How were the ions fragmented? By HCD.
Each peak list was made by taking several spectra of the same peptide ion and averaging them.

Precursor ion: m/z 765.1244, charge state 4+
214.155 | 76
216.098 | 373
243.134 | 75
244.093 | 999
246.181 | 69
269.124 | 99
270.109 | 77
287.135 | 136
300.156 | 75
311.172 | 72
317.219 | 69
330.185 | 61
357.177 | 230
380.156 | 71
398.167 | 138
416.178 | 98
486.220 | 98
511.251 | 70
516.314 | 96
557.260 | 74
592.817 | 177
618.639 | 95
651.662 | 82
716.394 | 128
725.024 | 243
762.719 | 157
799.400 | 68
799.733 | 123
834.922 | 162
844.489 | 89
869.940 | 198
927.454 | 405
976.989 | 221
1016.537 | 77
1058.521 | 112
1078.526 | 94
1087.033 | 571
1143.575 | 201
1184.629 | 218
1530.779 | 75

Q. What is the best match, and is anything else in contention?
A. DAGIEASQIGYVN(deam)AHGTSTPAGDKAEAQAVK, 99%

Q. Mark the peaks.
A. 216.098 (a3), 243.134 (int(IE)), 244.093 (b3), 246.181 (y2), 269.124 (int(ASQ-H2O)), 287.135 (int(ASQ)), 300.156 (int(GIE)), 317.219 (y3), 357.177 (b4), 416.178 (int(EASQ)), 486.220 (b5), 516.314 (y5), 557.260 (b6), 592.817 (y12++), 618.639 (y19+++), 651.662 (y20+++), 716.394 (y7), 725.024 (y22+++), 762.719 (y23+++), 844.489 (y8), 869.940 (y18++), 927.454 (y19++), 976.989 (y20++), 1016.537 (y10), 1058.521 (y21++), 1078.526 (y22-NH3++), 1087.033 (y22++), 1143.575 (y23++), 1184.629 (y12), 1530.779 (y16)

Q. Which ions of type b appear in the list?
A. b3, b4, b5 and b6.

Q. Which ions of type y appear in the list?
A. y2, y3, y5, y7, y8, y10, y12, y16, y18, y19, y20, y21, y22 and y23.

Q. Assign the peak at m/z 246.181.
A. The peak at m/z 246.181 comes from y2, that is, the last 2 residues (VK), charge 1+.